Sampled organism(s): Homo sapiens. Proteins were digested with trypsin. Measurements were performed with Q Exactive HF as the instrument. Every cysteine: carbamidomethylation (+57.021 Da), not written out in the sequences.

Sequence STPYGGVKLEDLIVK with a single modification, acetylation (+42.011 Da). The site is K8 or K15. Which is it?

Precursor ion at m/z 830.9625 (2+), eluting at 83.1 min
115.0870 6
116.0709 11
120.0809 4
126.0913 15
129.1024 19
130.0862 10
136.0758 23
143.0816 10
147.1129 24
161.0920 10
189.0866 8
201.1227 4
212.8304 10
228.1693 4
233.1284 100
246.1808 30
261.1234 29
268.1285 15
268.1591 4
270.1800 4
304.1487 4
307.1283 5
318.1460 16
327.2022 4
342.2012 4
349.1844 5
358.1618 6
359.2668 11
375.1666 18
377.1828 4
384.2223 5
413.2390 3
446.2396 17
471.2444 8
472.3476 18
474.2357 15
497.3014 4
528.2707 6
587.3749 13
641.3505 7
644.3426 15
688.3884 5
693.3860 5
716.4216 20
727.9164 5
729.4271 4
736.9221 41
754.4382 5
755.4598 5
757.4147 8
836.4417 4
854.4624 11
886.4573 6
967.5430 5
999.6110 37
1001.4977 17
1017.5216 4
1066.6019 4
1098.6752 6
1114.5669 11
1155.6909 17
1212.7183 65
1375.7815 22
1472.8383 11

The modified site is K8, giving STPYGGVK(ac)LEDLIVK. Placement on K8 fits y1 at 147.1129, y2 at 246.1808 and y6 at 716.4216; placement on K15 does not.

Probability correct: 0.99
Peaks accounted for:
- immonium K(ac)-NH3, 126.0913
- y1-H2O, 129.1024
- y1-NH3, 130.0862
- immonium Y, 136.0758
- y1, 147.1129
- a2, 161.0920
- b2, 189.0866
- y2-H2O, 228.1693
- internal PY-CO, 233.1284
- y2, 246.1808
- internal PY, 261.1234
- b3-H2O, 268.1285
- internal VK(ac), 270.1800
- internal PYG, 318.1460
- internal GVK(ac), 327.2022
- internal DLI, 342.2012
- internal LED, 358.1618
- y3, 359.2668
- internal PYGG, 375.1666
- internal YGGV, 377.1828
- internal GGVK(ac), 384.2223
- internal K(ac)LE, 413.2390
- internal LEDL, 471.2444
- y4, 472.3476
- internal PYGGV, 474.2357
- y5, 587.3749
- internal PYGGVK(ac), 644.3426
- y12(2+), 688.3884
- y6, 716.4216
- y13-H2O(2+), 727.9164
- y13(2+), 736.9221
- y8, 999.6110
- y9, 1098.6752
- y10, 1155.6909
- y11, 1212.7183
- y12, 1375.7815
- y13, 1472.8383